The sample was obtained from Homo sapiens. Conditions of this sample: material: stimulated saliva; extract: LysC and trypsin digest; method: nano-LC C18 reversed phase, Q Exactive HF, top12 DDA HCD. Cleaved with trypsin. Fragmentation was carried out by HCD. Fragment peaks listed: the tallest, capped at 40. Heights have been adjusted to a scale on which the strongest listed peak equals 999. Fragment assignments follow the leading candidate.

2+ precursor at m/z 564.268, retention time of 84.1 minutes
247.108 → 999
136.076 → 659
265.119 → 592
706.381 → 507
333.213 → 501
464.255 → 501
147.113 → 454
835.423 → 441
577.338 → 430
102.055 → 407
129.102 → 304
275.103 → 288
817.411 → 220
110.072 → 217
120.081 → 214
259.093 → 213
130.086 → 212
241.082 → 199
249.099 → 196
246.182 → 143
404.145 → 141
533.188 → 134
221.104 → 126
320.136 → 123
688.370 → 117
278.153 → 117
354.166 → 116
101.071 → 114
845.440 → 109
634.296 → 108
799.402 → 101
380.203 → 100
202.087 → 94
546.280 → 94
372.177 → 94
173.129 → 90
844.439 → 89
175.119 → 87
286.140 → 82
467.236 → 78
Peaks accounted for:
* 147.113 = y1 +K
* 246.182 = y2 +V
* 333.213 = y3 +S
* 464.255 = y4 +M
* 577.338 = y5 +L
* 706.381 = y6 +E
* 835.423 = y7 +Q(+0.98)
* 129.102 = y1-H2O
* 130.086 = y1-NH3
* 688.370 = y6-H2O
* 817.411 = y7-H2O
* 275.103 = b2-H2O
* 404.145 = b3-H2O
* 533.188 = b4-H2O
* 102.055 = a1
* 265.119 = a2
* 241.082 = internal Q(+0.98)E-H2O
* 259.093 = internal Q(+0.98)E
* 354.166 = internal Q(+0.98)EL-H2O
* 372.177 = internal Q(+0.98)EL
* 136.076 = imm. Y
Sequences that fit:
* EYQ(+0.98)ELMSVK (confident, 99%)
PTMs: deamidation on Q3
Formula: C49H78N10O18S
Explained intensity: 68%
Observed mass: 1126.521 Da
Order not fixed by the main ion series: E1-Y2